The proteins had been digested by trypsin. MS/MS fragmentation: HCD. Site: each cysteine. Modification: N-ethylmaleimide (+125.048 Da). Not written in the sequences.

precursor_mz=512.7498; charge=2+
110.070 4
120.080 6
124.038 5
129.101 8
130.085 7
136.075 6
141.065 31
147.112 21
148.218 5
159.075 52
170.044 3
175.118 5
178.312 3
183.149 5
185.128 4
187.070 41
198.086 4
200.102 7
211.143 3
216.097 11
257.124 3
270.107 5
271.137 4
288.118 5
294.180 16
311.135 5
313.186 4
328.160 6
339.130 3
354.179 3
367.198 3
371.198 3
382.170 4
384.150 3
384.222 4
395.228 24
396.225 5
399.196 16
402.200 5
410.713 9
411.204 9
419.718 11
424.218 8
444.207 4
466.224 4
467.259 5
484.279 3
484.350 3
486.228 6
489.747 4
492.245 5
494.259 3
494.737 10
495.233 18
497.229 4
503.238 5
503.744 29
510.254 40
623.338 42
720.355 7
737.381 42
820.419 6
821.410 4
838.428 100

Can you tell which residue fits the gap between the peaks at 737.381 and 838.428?
Observed 101.047, residue mass 101.048, matched to threonine (T).

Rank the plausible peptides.
GETNLDTFK 99%

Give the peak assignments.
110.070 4 unknown
120.080 6 immonium F
124.038 5 unknown
129.101 8 y1-H2O
130.085 7 y1-NH3
136.075 6 unknown
141.065 31 unknown
147.112 21 y1
148.218 5 unknown
159.075 52 a2
170.044 3 unknown
175.118 5 unknown
178.312 3 unknown
183.149 5 unknown
185.128 4 unknown
187.070 41 b2
198.086 4 internal TN-H2O
200.102 7 unknown
211.143 3 unknown
216.097 11 internal TN
257.124 3 unknown
270.107 5 b3-H2O
271.137 4 unknown
288.118 5 b3
294.180 16 y2
311.135 5 unknown
313.186 4 unknown
328.160 6 unknown
339.130 3 unknown
354.179 3 unknown
367.198 3 unknown
371.198 3 unknown
382.170 4 unknown
384.150 3 b4-H2O
384.222 4 unknown
395.228 24 y3
396.225 5 unknown
399.196 16 unknown
402.200 5 unknown
410.713 9 y7-H2O^2
411.204 9 y7-NH3^2
419.718 11 y7^2
424.218 8 unknown
444.207 4 internal TNLD
466.224 4 unknown
467.259 5 unknown
484.279 3 unknown
484.350 3 unknown
486.228 6 unknown
489.747 4 unknown
492.245 5 y4-H2O
494.259 3 unknown
494.737 10 unknown
495.233 18 unknown
497.229 4 b5-H2O
503.238 5 unknown
503.744 29 precursor-H2O^2
510.254 40 y4
623.338 42 y5
720.355 7 y6-NH3
737.381 42 y6
820.419 6 y7-H2O
821.410 4 unknown
838.428 100 y7

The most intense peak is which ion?
Identity of m/z 838.428: y7 - the last 7 residues (TNLDTFK), charge 1+.

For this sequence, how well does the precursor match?
Referenced to the computed m/z of 512.7509, the error is -2.2 ppm.

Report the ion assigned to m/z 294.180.
The signal at m/z 294.180 corresponds to y2, namely the last 2 residues (FK), charge 1+.

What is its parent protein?
Ubiquitin-activating enzyme E1 1 (FGENESH: predicted gene_2.686, A0A0K3CEN8, Rhodotorula toruloides), residues 742 to 750.